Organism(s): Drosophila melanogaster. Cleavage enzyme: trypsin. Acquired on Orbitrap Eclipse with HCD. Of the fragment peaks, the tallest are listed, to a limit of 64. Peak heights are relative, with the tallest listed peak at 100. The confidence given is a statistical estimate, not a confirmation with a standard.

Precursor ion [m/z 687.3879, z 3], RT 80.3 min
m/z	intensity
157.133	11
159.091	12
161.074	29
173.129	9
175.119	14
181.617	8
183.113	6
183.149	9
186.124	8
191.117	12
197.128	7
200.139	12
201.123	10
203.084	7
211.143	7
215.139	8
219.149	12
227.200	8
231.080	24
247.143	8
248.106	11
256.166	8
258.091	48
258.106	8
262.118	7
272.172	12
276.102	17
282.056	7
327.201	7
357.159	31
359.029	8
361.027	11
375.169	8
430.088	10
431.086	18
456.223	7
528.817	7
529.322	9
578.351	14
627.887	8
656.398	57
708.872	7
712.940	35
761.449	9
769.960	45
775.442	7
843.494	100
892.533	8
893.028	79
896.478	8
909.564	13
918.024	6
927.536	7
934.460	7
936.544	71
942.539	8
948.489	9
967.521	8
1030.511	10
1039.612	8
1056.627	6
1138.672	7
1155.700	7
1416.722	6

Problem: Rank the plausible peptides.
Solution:
1. (+57.02)-MSVFNLGVVFGPTLLRPR (fairly high)

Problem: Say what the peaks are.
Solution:
* 843.49 = y15++
* 893.03 = y16++
* 936.54 = y17++
* 656.40 = y12++
* 258.09 = b2-H2O
* 769.96 = y14++
* 712.94 = y13++
* 357.16 = b3-H2O
* 161.07 = a1
* 276.10 = b2
* 175.12 = y1
* 578.35 = y10++
* 909.56 = y8
* 272.17 = y2
* 219.15 = internal VF-CO
* 248.11 = a2
* 761.45 = y14-NH3++
* 529.32 = y9++ isotope
* 375.17 = b3
* 627.89 = y11++
* 1039.61 = y9-NH3
* 215.14 = internal TL
* 247.14 = internal VF
* 892.53 = y8-NH3
* 256.17 = internal GVV
* 1155.70 = y10
* 1138.67 = y10-NH3
* 927.54 = y17-H2O++
* 528.82 = y9++
* 197.13 = internal TL-H2O
* 262.12 = internal FN
* 1056.63 = y9

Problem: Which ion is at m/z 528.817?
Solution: Ion: y9++. m/z: 528.817. Corresponds to the last 9 residues (FGPTLLRPR), charge 2+.

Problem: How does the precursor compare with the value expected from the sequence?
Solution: The m/z calculates to 687.3873, so the error is +0.9 ppm.

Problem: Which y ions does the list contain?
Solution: y1, y2, y8, y9, y10, y11, y12, y13, y14, y15, y16 and y17.